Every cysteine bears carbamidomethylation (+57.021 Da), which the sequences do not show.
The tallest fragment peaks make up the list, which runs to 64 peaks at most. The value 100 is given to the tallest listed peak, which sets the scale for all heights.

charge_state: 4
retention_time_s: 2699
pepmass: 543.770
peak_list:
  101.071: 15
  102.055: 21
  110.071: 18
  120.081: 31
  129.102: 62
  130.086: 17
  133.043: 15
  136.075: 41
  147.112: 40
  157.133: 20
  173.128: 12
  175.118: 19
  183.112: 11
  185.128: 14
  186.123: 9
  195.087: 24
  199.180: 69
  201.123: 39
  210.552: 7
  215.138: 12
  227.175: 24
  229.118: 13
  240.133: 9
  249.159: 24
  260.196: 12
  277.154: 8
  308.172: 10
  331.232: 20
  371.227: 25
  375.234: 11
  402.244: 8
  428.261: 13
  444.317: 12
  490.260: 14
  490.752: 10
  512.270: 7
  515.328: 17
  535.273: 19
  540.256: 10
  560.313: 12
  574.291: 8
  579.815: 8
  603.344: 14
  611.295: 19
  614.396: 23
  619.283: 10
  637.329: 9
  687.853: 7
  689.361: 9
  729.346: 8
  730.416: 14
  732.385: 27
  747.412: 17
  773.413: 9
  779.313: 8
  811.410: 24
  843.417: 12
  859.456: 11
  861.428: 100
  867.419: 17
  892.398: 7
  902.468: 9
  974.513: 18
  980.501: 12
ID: KEIPSEFLHEDDQCIAIK (0.90)
Explained intensity: 25%
Source protein: Histidine triad nucleotide-binding protein 1-like (LOC116301312, A0A6P8IH83)
Order not shown by the fragments: K1-I3, P4-C14
Annotation: immonium Q at 101.07, immonium E at 102.06, immonium H at 110.07, immonium F at 120.08, y1-H2O at 129.10, y1-NH3 at 130.09, immonium C(cam) at 133.04, y1 at 147.11, b2-H2O at 240.13, y2 at 260.20, y3 at 331.23, b3 at 371.23, y4 at 444.32

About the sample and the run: The specimen is from Actinia fragacea. Digestion enzyme: trypsin. Acquisition was done on Q Exactive HF.